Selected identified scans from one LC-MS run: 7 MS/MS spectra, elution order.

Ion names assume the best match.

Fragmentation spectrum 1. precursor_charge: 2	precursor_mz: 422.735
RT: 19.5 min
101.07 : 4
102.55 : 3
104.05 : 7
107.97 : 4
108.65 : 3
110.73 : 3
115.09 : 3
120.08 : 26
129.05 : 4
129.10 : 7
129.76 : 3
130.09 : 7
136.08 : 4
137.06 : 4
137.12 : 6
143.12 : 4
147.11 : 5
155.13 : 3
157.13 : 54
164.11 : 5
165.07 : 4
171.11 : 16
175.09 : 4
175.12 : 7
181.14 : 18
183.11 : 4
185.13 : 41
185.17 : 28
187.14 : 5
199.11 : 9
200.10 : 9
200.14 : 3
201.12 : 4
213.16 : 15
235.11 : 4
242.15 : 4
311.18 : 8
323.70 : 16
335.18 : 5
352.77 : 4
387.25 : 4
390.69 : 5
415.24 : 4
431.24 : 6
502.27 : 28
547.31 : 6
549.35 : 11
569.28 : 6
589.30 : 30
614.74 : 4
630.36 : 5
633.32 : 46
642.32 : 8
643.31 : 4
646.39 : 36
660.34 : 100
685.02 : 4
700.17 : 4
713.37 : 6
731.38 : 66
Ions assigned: 660.34 -> y6, 731.38 -> y7, 157.13 -> a2, 185.13 -> b2, 589.30 -> y5, 502.27 -> y4, 120.08 -> Imm-F, 181.14 -> y1, 311.18 -> y2-NH3, 713.37 -> y7-H2O, 164.11 -> y1-NH3, 235.11 -> int. SF, 415.24 -> y3
Best match: IAASSSFR(+6.02)
Match confidence: near certain, 99%
Theoretical neutral mass: 843.4546 Da
Explained intensity: 52%
Cleavages seen: 6 of 7
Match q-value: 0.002
Source protein: Endophilin-A2 (SH3GL1, Q99961)

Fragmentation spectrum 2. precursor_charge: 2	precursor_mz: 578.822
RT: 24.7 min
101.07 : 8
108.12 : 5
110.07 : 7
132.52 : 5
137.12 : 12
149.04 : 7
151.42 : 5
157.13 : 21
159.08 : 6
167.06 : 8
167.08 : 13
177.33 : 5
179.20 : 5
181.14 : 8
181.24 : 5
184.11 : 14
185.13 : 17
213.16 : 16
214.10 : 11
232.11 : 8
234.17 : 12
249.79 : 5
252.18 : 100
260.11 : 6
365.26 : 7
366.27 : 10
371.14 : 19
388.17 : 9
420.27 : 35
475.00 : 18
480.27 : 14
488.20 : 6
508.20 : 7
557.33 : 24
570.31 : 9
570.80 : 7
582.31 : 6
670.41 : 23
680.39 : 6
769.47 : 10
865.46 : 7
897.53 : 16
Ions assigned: 252.18 -> y2, 420.27 -> y4, 557.33 -> y5, 670.41 -> y6, 371.14 -> b3-NH3, 897.53 -> y8, 213.16 -> int. VL, 769.47 -> y7, 388.17 -> b3, 570.31 -> p-NH3^2, 181.14 -> y1, 232.11 -> a2, 101.07 -> a1, 110.07 -> Imm-H, 260.11 -> b2, 582.31 -> b5-H2O
Best match: QMQVLHPAAR(+6.02)
Match confidence: near certain, 99%
Theoretical neutral mass: 1155.6278 Da
Explained intensity: 56%
Cleavages seen: 7 of 9
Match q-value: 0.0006
Source protein: T-complex protein 1 subunit delta (CCT4, P50991)

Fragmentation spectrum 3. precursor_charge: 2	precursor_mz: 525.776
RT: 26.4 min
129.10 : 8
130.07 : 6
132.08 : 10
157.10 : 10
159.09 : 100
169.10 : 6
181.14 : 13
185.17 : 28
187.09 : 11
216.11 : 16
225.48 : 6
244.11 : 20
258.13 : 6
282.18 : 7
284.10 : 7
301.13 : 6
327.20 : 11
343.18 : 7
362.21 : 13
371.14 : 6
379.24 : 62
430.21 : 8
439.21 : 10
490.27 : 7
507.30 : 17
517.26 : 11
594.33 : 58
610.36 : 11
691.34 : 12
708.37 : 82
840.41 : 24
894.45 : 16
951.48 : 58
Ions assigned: 159.09 -> Imm-W, 708.37 -> y6, 379.24 -> y3, 594.33 -> y5, 951.48 -> y8, 244.11 -> int. GW, 507.30 -> y4, 216.11 -> int. GW-CO, 894.45 -> y7, 181.14 -> y1, 362.21 -> y3-NH3, 691.34 -> y6-NH3, 517.26 -> p-NH3^2, 439.21 -> b4-H2O, 157.10 -> b2, 129.10 -> a2, 490.27 -> y4-NH3, 343.18 -> b3, 282.18 -> y2
Best match: VGWNSQPTR(+6.02)
Match confidence: near certain, 99%
Theoretical neutral mass: 1049.5350 Da
Explained intensity: 78%
Cleavages seen: 8 of 8
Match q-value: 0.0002
Source protein: Isobutyryl-CoA dehydrogenase, mitochondrial (ACAD8, Q9UKU7)

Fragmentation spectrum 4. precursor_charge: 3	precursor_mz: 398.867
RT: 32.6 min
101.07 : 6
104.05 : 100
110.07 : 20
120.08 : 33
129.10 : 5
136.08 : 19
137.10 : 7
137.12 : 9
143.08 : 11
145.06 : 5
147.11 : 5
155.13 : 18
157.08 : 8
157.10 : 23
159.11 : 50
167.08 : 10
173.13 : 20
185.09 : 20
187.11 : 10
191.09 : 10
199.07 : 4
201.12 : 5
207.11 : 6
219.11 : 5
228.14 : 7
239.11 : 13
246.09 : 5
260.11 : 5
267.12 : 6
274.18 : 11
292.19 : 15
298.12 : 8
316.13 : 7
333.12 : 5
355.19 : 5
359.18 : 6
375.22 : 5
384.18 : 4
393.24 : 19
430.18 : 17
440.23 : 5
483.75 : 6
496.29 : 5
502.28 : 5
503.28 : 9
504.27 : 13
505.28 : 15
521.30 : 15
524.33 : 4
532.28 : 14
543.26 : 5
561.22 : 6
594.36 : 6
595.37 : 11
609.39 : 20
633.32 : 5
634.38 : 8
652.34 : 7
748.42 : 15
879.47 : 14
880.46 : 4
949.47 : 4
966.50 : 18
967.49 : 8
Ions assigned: 104.05 -> Imm-M, 157.10 -> int. PS-CO, 185.09 -> int. PS, 110.07 -> Imm-H, 393.24 -> y3, 966.50 -> y8, 155.13 -> y1, 430.18 -> int. PSMN, 292.19 -> y2, 748.42 -> y6, 521.30 -> y4, 532.28 -> y9^2, 879.47 -> y7, 239.11 -> int. TH, 504.27 -> y4-NH3, 274.18 -> y2-H2O, 167.08 -> int. PS-H2O, 137.12 -> y1-H2O, 503.28 -> y4-H2O, 634.38 -> y5, 298.12 -> b3-H2O, 316.13 -> b3, 228.14 -> int. NI, 561.22 -> b5, 359.18 -> int. MNI, 483.75 -> y8^2, 101.07 -> Imm-Q, 375.22 -> y3-H2O, 440.23 -> y7^2, 543.26 -> int. PSMNI, 333.12 -> int. SMN, 355.19 -> y9^3, 246.09 -> int. MN, 949.47 -> y8-NH3
Best match: MPSMNIQTHK(+8.01)
Match confidence: near certain, 99%
Theoretical neutral mass: 1193.5776 Da
Explained intensity: 60%
Cleavages seen: 9 of 9
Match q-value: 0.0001
Source protein: Neuroblast differentiation-associated protein AHNAK (AHNAK, Q09666)

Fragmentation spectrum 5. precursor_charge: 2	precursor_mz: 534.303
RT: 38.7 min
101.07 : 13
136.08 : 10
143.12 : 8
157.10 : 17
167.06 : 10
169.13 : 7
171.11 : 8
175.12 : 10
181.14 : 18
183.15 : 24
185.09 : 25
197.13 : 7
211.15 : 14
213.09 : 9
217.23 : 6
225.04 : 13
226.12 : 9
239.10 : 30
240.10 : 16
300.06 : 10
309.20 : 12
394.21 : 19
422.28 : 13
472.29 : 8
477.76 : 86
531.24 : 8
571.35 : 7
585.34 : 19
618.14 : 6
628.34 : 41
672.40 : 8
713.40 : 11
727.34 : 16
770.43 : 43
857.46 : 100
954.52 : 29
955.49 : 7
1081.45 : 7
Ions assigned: 857.46 -> y7, 477.76 -> y8^2, 770.43 -> y6, 954.52 -> y8, 185.09 -> int. PS, 183.15 -> a2, 585.34 -> y4, 181.14 -> y1, 157.10 -> int. PS-CO, 211.15 -> b2, 101.07 -> Imm-Q, 422.28 -> y3, 309.20 -> y2, 713.40 -> y5, 136.08 -> Imm-Y
Best match: LPSGQYLQR(+6.02)
Match confidence: near certain, 99%
Theoretical neutral mass: 1066.5867 Da
Explained intensity: 62%
Cleavages seen: 8 of 8
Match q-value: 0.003
Source protein: Leucine--tRNA ligase, mitochondrial (LARS2, Q15031)

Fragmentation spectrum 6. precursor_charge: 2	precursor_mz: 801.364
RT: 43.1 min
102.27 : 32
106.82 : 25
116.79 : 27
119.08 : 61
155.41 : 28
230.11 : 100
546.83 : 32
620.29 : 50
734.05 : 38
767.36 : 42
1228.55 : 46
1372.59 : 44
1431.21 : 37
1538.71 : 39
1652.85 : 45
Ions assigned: 230.11 -> b2, 620.29 -> y6, 1228.55 -> y11, 1372.59 -> y13, 767.36 -> y7
Best match: TQGSSTSWFGSNQSK
Match confidence: very likely, 90%
Theoretical neutral mass: 1600.7118 Da
Explained intensity: 44%
Cleavages seen: 4 of 14
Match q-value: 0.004
Source protein: Rho GTPase-activating protein 12 (ARHGAP12, Q8IWW6)

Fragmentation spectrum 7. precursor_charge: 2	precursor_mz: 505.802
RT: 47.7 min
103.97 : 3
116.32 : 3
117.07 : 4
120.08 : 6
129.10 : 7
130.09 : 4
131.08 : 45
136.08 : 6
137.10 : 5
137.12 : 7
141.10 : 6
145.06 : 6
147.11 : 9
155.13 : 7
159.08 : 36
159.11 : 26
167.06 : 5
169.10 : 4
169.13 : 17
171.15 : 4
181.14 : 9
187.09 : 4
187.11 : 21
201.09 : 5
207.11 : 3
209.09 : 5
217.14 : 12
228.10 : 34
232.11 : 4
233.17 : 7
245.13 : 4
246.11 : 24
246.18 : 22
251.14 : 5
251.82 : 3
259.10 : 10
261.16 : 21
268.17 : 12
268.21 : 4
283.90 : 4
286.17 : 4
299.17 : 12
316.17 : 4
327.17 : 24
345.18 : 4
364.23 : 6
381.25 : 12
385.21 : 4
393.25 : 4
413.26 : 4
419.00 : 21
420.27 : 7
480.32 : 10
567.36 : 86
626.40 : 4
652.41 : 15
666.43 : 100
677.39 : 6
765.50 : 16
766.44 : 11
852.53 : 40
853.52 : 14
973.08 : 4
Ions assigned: 666.43 -> y6, 567.36 -> y5, 131.08 -> a2, 852.53 -> y8, 159.08 -> b2, 228.10 -> b3-H2O, 159.11 -> int. SV-CO, 327.17 -> b4-H2O, 246.11 -> b3, 187.11 -> int. SV, 765.50 -> y7, 268.17 -> y2, 381.25 -> y3, 480.32 -> y4, 181.14 -> y1, 364.23 -> y3-NH3, 251.14 -> y2-NH3, 286.17 -> int. SVV, 169.10 -> int. SV-H2O, 345.18 -> b4
Best match: SASVVSVISR(+6.02)
Match confidence: near certain, 99%
Theoretical neutral mass: 1009.5863 Da
Explained intensity: 62%
Cleavages seen: 8 of 9
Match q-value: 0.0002
Source protein: Dolichyl-diphosphooligosaccharide--protein glycosyltransferase subunit DAD1 (DAD1, P61803)

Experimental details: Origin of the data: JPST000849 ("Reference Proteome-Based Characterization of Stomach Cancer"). Organism of origin: Homo sapiens. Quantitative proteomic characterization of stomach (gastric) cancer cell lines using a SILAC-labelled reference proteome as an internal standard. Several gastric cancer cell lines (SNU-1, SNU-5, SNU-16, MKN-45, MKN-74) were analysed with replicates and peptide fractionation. Gastric cancer cell lysates mixed with a heavy SILAC-labelled reference proteome, digested, peptides fractionated, and fractions analysed by LC-MS/MS on a Q Exactive. Recorded for this sample: strain: MKN-74; material: cells; health: stomach cancer; fraction: fraction 7. Enzymatic digestion was performed using trypsin. Acquisition: HCD on Q Exactive.